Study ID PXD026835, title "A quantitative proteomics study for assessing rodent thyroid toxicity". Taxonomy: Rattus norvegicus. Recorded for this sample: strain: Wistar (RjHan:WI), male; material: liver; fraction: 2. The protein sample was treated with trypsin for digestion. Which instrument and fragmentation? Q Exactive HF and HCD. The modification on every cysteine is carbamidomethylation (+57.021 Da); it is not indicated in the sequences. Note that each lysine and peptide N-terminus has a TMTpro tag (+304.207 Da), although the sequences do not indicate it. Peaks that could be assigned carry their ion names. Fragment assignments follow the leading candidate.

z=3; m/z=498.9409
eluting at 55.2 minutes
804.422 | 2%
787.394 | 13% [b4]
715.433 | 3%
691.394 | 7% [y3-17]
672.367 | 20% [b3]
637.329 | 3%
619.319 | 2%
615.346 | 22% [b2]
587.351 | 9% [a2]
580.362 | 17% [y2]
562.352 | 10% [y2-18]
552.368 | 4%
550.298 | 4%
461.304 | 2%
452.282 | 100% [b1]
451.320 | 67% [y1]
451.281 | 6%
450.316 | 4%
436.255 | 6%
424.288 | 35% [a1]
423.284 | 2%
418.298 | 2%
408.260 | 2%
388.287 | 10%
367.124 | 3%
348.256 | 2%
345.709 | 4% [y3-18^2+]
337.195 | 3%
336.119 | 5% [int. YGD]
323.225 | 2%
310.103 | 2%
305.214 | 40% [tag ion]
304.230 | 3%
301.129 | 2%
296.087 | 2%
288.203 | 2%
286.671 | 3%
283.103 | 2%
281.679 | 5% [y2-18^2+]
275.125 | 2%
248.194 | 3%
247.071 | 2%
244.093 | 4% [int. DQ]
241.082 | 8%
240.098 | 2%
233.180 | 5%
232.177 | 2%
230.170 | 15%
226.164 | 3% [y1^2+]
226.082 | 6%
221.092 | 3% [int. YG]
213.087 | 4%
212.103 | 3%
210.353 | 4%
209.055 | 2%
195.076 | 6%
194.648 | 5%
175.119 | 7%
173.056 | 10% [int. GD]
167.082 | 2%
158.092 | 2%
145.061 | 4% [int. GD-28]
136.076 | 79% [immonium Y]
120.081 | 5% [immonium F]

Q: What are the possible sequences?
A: FYGDQEK, probability 99%

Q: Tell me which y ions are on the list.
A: y1 and y2.

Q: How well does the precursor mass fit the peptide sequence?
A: The error is -0.2 ppm, given a calculated m/z of 498.9410.